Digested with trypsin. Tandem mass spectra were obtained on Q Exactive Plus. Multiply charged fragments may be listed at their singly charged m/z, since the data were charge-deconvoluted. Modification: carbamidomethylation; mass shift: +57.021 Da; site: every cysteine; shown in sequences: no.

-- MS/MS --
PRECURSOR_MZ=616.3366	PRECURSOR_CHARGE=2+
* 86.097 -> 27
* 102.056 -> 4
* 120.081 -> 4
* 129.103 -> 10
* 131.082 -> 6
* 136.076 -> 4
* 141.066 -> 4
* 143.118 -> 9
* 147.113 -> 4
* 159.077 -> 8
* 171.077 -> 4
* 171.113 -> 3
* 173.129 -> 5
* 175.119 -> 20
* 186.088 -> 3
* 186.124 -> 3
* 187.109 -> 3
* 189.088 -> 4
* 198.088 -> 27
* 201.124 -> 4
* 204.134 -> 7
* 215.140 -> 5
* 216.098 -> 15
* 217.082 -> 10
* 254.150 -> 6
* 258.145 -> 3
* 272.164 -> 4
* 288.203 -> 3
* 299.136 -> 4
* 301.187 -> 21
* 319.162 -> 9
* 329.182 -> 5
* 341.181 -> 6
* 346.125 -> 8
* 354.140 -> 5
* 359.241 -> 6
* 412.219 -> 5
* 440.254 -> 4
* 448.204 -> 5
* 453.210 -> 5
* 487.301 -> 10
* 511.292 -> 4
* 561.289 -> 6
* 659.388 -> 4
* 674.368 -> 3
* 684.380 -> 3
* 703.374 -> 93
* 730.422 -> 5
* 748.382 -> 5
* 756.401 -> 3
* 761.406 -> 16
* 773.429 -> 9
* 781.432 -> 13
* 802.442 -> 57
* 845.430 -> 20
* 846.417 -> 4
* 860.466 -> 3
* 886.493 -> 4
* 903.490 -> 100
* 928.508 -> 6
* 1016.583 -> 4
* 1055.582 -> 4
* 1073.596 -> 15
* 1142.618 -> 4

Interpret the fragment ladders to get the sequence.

The precursor ion at m/z 616.3366 carries charge 2+, so its neutral mass is 1230.659 Da.

With water plus a proton (19.018) as the starting point, the y ladder from the C-terminus reads:
y1 175.119: +156.101 = R
y2 288.203: +113.084 = L/I
y3 359.241: +71.038 = A
y4 487.301: +128.060 = Q
y6 703.374: +216.073 = a mass that would fit D + T, or E + S
y7 802.442: +99.068 = V
y8 903.490: +101.048 = T
y9 1016.583: +113.093 = L/I
y10 1073.596: +57.013 = G
End of the y ladder to MH+: 158.07 = a mass that would fit A + S, or G + T

b ions in order from the N-terminus, measured from a proton (1.007):
b2 159.077: +158.070 = a mass that would fit A + S, or G + T
b3 216.098: +57.021 = G
b4 329.182: +113.084 = L/I

From these steps alone: <gap 158.070>GLTV<gap 216.073>QALR. I and L are not distinguished.

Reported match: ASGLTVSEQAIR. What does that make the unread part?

158.070 = AS (calculated 158.069)
216.073 = SE (calculated 216.075)
The peptide's calculated mass is 1230.657 Da.

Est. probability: 99%
Fragment matches: 86.097 Imm-L/I | 102.056 Imm-E | 131.082 a(2) | 141.066 b(2)-18 | 143.118 GL-28 internal | 159.077 b(2) | 171.113 GL internal | 173.129 TV-28 internal | 175.119 y(1) | 187.109 VS internal | 189.088 SE-28 internal | 198.088 b(3)-18 | 201.124 TV internal | 215.140 LT internal | 216.098 b(3) | 217.082 SE internal | 258.145 SGL internal | 288.203 y(2) | 301.187 a(4) | 329.182 b(4) | 359.241 y(3) | 412.219 b(5)-18 | 487.301 y(4) | 511.292 b(6)-18 | 703.374 y(6) | 802.442 y(7) | 903.490 y(8) | 1016.583 y(9) | 1055.582 y(10)-18 | 1073.596 y(10) | 1142.618 y(11)-18